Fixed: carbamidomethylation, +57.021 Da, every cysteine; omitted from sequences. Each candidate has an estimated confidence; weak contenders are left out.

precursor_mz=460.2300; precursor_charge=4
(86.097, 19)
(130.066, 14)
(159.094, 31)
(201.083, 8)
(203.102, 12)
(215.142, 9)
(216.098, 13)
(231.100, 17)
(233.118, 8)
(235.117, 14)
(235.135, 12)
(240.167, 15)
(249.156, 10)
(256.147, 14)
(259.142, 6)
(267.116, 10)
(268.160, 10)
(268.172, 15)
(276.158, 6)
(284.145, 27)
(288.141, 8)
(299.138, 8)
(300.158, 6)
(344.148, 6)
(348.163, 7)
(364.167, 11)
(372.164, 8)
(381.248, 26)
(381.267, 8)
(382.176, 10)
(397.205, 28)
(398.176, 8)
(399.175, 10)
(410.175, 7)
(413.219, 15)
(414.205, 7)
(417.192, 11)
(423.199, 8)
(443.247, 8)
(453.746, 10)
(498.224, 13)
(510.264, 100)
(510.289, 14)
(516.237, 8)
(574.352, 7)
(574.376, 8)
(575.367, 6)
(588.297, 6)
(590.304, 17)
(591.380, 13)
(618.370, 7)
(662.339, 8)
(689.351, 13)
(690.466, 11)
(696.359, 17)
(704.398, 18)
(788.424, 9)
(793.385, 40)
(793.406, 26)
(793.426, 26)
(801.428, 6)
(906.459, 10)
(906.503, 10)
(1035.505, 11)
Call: SGAQATWTELPWPHEK [very high, 99%]
Modified residues: none; Chemical formula: C84H120N22O25; Calculated monoisotopic mass: 1836.8795 Da; Precursor error: +6.2 ppm; Share of listed intensity explained: 34%; Bonds covered: 8 of 15; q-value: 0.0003; Protein: Hemopexin (HPX, P02790); Residues: 387-402; Species: Homo sapiens; Stretches of unproven order: S1-A3, Q4-T6, W7-E9, E15-K16
Identified fragments:
86.097  L/I immonium
130.066  y2-NH3++
159.094  W immonium
216.098  b3+
276.158  y2+
397.205  y6++
413.219  y3+
453.746  y7++
498.224  b6-H2O+
510.264  y4+
516.237  b6+
696.359  y5+
793.406  y6+

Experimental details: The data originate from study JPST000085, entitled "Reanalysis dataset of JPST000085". Species: Homo sapiens. Peptides were produced with trypsin as the protease. MS/MS acquired on TripleTOF 5600.